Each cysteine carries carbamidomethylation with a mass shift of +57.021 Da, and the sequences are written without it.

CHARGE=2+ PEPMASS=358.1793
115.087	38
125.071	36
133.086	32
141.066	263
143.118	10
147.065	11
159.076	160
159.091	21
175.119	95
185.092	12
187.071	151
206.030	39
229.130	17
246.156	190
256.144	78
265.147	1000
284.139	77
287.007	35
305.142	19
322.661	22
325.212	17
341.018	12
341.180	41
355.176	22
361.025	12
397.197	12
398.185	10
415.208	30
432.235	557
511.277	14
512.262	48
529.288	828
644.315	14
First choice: ADPWAR, probability 0.99
Mods: none
Formula: C32H46N10O9
Precursor error: -1.2 ppm
Matched intensity: 85%
Backbone bonds with an ion: 5 of 5
Neutral mass: 714.344 Da
Fragment assignments: {"175.119": "y1", "246.156": "y2", "432.235": "y3", "529.288": "y4", "265.147": "y4++", "644.315": "y5", "322.661": "y5++", "187.071": "b2", "229.130": "y2-NH3", "415.208": "y3-NH3", "511.277": "y4-H2O", "512.262": "y4-NH3", "159.076": "a2", "256.144": "internal PW-CO", "284.139": "internal PW", "355.176": "internal PWA", "159.091": "imm(W)"}

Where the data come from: The sample was taken from Homo sapiens. The protein sample was treated with trypsin for digestion. Method used for fragmentation: HCD.